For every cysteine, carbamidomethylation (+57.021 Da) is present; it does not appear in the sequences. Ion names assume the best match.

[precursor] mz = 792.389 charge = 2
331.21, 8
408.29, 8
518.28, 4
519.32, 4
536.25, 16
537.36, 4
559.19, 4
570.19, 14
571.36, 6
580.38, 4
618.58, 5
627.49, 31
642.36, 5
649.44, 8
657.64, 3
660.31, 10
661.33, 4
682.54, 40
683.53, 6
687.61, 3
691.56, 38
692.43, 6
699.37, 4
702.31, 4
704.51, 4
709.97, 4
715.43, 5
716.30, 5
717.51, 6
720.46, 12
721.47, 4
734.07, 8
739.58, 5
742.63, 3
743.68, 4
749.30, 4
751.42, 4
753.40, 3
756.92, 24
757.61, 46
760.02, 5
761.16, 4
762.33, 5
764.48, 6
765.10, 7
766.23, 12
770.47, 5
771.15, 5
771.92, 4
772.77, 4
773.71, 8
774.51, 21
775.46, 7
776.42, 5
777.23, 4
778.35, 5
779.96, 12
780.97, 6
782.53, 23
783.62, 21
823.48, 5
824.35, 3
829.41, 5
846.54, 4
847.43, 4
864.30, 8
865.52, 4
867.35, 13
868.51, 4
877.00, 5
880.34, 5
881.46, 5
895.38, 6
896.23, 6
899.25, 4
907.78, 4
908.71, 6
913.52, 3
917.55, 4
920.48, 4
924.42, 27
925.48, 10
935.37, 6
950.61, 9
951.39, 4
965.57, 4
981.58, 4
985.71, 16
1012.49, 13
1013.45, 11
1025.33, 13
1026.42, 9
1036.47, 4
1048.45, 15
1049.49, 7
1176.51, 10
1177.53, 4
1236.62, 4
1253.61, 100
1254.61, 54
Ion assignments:
331.21	b3
408.29	y3
518.28	y4-H2O
536.25	y4
537.36	y4 isotope
559.19	b5
627.49	y11²⁺
649.44	y5
660.31	b6
661.33	b6 isotope
682.54	y12-H2O²⁺
691.56	y12²⁺
702.31	y6-H2O
720.46	y6
721.47	y6 isotope
756.92	y13²⁺
864.30	b8
867.35	y7
868.51	y7 isotope
924.42	y8
925.48	y8 isotope
935.37	b9
1048.45	b10
1049.49	b10 isotope
1176.51	b11
1177.53	b11 isotope
1253.61	y11
1254.61	y11 isotope
Best candidate: AMQPMTGFAIQFNK 99%
Modified residues: none
Matched intensity: 49%
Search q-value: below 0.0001
Neutral mass: 1582.763 Da

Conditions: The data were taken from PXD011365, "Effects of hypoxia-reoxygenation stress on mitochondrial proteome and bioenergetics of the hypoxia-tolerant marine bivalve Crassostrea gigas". The sample was sourced from Magallana gigas. The sample: material: gill mitochondria; extract: phosphoprotein-enriched mitochondrial proteins. Enzymatic digestion was performed using trypsin. The peptide ions were fragmented by CID. Low-resolution MS/MS; allow 0.5 m/z on fragment masses.